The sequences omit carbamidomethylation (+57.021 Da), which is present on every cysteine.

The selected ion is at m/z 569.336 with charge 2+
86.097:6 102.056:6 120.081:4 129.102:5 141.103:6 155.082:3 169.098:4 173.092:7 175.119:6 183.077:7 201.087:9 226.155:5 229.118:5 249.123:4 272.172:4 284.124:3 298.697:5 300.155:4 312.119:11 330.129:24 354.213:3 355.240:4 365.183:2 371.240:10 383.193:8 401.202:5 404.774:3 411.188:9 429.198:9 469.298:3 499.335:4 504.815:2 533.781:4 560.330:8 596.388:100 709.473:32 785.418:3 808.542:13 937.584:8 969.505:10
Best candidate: EAEVLPKPVR
Reliability: 99%
Modifications: none
Formula: C51H88N14O15
Calculated mass: 1136.6554 Da
Protein: Rhodanese domain-containing protein (SMACR_02292, A0A8S8ZIZ9)
Protein's organism: Sordaria macrospora
Order not fixed by the main ion series: P8-V9
Interpreted peaks:
86.097 → imm L/I
102.056 → a1
173.092 → a2
175.119 → y1
183.077 → b2-H2O
201.087 → b2
226.155 → int(PK)
229.118 → int(EV)
298.697 → y5^2+
300.155 → int(AEV)
312.119 → b3-H2O
330.129 → b3
354.213 → y3-NH3
355.240 → y6^2+
371.240 → y3
401.202 → a4
404.774 → y7^2+
411.188 → b4-H2O
429.198 → b4
469.298 → y8^2+
499.335 → y4
504.815 → y9^2+
560.330 → precursor-H2O^2+
596.388 → y5
709.473 → y6
808.542 → y7
937.584 → y8

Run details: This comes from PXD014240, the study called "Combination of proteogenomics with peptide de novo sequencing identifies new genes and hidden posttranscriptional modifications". In terms of species, the sample is from Sordaria macrospora. Sample details: strain: R19027 (wild type); genotype: wild type; genome: PRJNA391581; material: mycelium; time: 7 days; medium: BMM liquid medium; method: trypsin digestion, pH 8. Enzyme used for proteolysis: trypsin.